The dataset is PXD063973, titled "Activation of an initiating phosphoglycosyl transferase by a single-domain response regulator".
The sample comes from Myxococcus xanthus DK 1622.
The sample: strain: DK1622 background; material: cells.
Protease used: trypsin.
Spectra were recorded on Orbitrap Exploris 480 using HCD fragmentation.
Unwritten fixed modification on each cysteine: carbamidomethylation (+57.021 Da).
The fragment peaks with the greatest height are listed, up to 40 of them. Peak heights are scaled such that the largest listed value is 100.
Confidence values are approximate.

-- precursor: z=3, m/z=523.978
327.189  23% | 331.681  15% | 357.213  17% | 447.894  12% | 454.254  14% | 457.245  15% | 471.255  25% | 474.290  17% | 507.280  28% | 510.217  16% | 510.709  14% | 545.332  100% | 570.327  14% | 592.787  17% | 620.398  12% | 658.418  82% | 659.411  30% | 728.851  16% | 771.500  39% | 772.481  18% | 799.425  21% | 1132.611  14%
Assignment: ALNTAVTQLLAVEVK [0.90]
Elemental formula: C70H124N18O22; Monoisotopic mass: 1568.9138 Da; Matched intensity: 56%; Bonds covered: 6 of 14; Source protein: HEAT repeat domain-containing protein (MXAN_7309, Q1CW01); Location: 1052-1066; Protein's organism: Myxococcus xanthus; Residues whose order the peaks leave open: A1-A5, T7-Q8, V12-K15
Explained peaks: y(4) 474.290, y(5) 545.332, y(6) 658.418, y(7) 771.500, b(5) 471.255, b(6) 570.327, b(8) 799.425, y(3)-H2O 357.213